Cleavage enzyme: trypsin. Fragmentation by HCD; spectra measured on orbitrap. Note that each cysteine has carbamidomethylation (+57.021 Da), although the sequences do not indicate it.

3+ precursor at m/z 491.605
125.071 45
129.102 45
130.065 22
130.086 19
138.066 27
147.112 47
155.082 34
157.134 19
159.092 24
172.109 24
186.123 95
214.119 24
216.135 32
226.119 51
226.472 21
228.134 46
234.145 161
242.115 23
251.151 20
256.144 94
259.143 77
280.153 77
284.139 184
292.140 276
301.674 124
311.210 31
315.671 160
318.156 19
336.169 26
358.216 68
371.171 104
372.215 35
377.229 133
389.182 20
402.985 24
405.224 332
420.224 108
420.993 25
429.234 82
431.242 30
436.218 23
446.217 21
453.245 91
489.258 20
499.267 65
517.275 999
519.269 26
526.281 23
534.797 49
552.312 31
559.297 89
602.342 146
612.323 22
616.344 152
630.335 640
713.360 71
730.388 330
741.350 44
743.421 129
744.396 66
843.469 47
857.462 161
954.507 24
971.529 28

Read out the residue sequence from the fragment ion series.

With m/z 491.605 and charge 3+, the precursor has a neutral mass of 1471.793 Da.

y ions read from the C-terminal end; the starting point is water plus a proton (19.018):
y1 147.112: +128.094 = K
y2 234.145: +87.033 = S
y3 420.224: +186.079 = W
y4 517.275: +97.051 = P
y5 616.344: +99.069 = V
y6 730.388: +114.044 = N
y7 843.469: +113.081 = L/I
y ion 971.529: +128.060 = maybe Q, or A + G; order not shown
Gap between the last y ion and the whole peptide (MH+): 501.27 = a gap that this step does not resolve

b ladder (N-terminus first), start = proton (1.007):
b2 155.082: +154.075 = maybe G + P; order not shown
b3 292.140: +137.058 = H
b4 405.224: +113.084 = L/I
b6 559.297: +154.073 = maybe G + P; order not shown
b7 630.335: +71.038 = A
b8 743.421: +113.086 = L/I
b9 857.462: +114.041 = N

Between the cleavages of b 405.224 and y 971.529, by the precursor mass: 97.05 = P
Between the cleavages of b 559.297 and y 971.529, by the precursor mass: 57.02 = G

Together the steps give [154.075 Da]HLPGALNVPWSK, with each open stretch written as its mass. Each L may be isoleucine.

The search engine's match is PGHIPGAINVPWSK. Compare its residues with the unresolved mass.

154.075 = PG (calculated 154.074)
Whole peptide: calculated 1471.794 Da, measured 1471.793.

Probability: 99%
Peak identities: 129.102 [y1-H2O] | 130.086 [y1-NH3] | 147.112 [y1] | 155.082 [b2] | 159.092 [imm(W)] | 186.123 [int(NV-CO)] | 214.119 [int(NV)] | 216.135 [y2-H2O] | 226.119 [int(PGA)] | 228.134 [int(IN)] | 234.145 [y2] | 251.151 [int(HI)] | 256.144 [int(PW-CO)] | 259.143 [y4^2] | 280.153 [b6^2] | 284.139 [int(PW)] | 292.140 [b3] | 315.671 [b7^2] | 371.171 [int(PWS)] | 372.215 [b8^2] | 377.229 [a4] | 405.224 [b4] | 420.224 [y3] | 429.234 [b9^2] | 453.245 [int(PGAIN)] | 499.267 [y4-H2O] | 517.275 [y4] | 526.281 [y10-NH3^2] | 534.797 [y10^2] | 552.312 [int(PGAINV)] | 559.297 [b6] | 602.342 [a7] | 612.323 [b7-H2O] | 616.344 [y5] | 630.335 [b7] | 713.360 [y6-NH3] | 730.388 [y6] | 743.421 [b8] | 843.469 [y7] | 857.462 [b9] | 954.507 [y9-NH3] | 971.529 [y9]